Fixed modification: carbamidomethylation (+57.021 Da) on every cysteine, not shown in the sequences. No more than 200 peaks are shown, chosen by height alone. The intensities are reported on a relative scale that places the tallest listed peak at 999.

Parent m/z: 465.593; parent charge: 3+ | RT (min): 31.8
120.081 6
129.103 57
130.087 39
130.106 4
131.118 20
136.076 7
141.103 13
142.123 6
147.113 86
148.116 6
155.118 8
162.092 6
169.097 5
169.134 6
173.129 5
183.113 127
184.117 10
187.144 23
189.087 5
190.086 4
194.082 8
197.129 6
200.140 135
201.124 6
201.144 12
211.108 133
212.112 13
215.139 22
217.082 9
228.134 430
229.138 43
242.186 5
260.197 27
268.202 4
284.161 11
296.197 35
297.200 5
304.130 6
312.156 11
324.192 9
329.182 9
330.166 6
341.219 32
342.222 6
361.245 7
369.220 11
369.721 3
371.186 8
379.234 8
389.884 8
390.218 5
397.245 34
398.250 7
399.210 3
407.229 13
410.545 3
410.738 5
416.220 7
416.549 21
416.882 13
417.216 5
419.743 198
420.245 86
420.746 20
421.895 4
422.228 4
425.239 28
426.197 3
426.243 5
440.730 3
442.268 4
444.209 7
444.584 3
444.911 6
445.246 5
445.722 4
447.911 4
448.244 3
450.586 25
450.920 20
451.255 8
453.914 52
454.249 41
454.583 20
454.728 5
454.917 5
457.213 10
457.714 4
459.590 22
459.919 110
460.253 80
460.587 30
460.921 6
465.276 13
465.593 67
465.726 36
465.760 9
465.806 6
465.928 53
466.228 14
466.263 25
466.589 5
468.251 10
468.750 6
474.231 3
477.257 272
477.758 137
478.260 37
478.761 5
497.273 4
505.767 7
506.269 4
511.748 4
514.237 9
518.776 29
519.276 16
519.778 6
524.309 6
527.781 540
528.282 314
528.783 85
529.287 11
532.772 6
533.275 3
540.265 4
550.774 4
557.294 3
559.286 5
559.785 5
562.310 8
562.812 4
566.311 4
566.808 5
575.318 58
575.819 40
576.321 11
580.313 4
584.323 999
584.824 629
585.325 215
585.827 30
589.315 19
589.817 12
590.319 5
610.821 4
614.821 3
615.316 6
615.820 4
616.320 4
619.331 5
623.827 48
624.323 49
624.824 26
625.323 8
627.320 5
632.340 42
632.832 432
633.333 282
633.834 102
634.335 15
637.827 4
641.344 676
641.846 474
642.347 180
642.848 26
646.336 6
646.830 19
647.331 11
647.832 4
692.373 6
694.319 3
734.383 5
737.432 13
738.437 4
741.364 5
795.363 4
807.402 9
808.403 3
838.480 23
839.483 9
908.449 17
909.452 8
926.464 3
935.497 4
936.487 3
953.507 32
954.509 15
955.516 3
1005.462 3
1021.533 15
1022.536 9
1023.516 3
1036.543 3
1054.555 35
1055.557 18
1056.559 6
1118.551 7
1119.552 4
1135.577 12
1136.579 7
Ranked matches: {"LNLTDTGRYTLK": "very strong, 99%"}
Chemical formula: C61H103N17O20
Calculated mass: 1393.7565 Da
Backbone bonds with an ion: 10 of 11
Ion assignments: 147.11 (y(1)), 260.20 (y(2)), 361.25 (y(3)), 524.31 (y(4)), 737.43 (y(6)), 369.22 (y(6)^2+), 838.48 (y(7)), 419.74 (y(7)^2+), 953.51 (y(8)), 477.26 (y(8)^2+), 1054.56 (y(9)), 527.78 (y(9)^2+), 584.32 (y(10)^2+), 389.88 (y(10)^3+), 641.34 (y(11)^2+), 228.13 (b(2)), 341.22 (b(3)), 442.27 (b(4)), 557.29 (b(5)), 1135.58 (b(10)), 129.10 (y(1)-18), 130.09 (y(1)-17), 242.19 (y(2)-18), 410.74 (y(7)-18^2+), 935.50 (y(8)-18), 936.49 (y(8)-17), 468.25 (y(8)-18^2+), 1036.54 (y(9)-18), 518.78 (y(9)-18^2+), 575.32 (y(10)-18^2+), 632.34 (y(11)-18^2+), 632.83 (y(11)-17^2+), 211.11 (b(2)-17), 324.19 (b(3)-17), 425.24 (b(4)-17), 540.27 (b(5)-17), 1118.55 (b(10)-17), 559.29 (b(10)-18^2+), 200.14 (a(2)), 459.59 (precursor-18^3+), 459.92 (precursor-17^3+), 465.59 (precursor^3+), 187.14 (int(LT-28)), 189.09 (int(TD-28)), 197.13 (int(LT-18)), 215.14 (int(LT)), 217.08 (int(TD)), 312.16 (int(LTD-18)), 329.18 (int(NLT)), 330.17 (int(LTD)), 444.21 (int(NLTD)), 136.08 (imm(Y)), 130.11 (y(1)-18 M+1), 148.12 (y(1) M+1), 201.14 (a(2) M+1), 212.11 (b(2)-17 M+1), 229.14 (b(2) M+1), 342.22 (b(3) M+1), 369.72 (y(6)^2+ M+1), 390.22 (y(10)^3+ M+1), 420.25 (y(7)^2+ M+1), 420.75 (y(7)^2+ M+2), 426.24 (b(4)-17 M+1), 460.25 (precursor-17^3+ M+1), 460.59 (precursor-17^3+ M+2), 460.92 (precursor-17^3+ M+3), 468.75 (y(8)-18^2+ M+1), 477.76 (y(8)^2+ M+1), 478.26 (y(8)^2+ M+2), 478.76 (y(8)^2+ M+3), 519.28 (y(9)-18^2+ M+1), 519.78 (y(9)-18^2+ M+2), 528.28 (y(9)^2+ M+1), 528.78 (y(9)^2+ M+2), 529.29 (y(9)^2+ M+3), 559.79 (b(10)-18^2+ M+1), 575.82 (y(10)-18^2+ M+1), 576.32 (y(10)-18^2+ M+2), 584.82 (y(10)^2+ M+1), 585.33 (y(10)^2+ M+2), 585.83 (y(10)^2+ M+3), 633.33 (y(11)-17^2+ M+1), 633.83 (y(11)-17^2+ M+2), 634.34 (y(11)-17^2+ M+3), 641.85 (y(11)^2+ M+1), 642.35 (y(11)^2+ M+2), 642.85 (y(11)^2+ M+3), 738.44 (y(6) M+1), 839.48 (y(7) M+1), 954.51 (y(8) M+1), 955.52 (y(8) M+2), 1055.56 (y(9) M+1), 1056.56 (y(9) M+2), 1119.55 (b(10)-17 M+1), 1136.58 (b(10) M+1)

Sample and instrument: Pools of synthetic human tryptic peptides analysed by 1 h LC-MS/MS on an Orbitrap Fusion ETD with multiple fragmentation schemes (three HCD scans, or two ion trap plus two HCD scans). Recorded for this sample: run type: standard. Precursors were fragmented using HCD. No biological sample was used; the peptides were synthesised.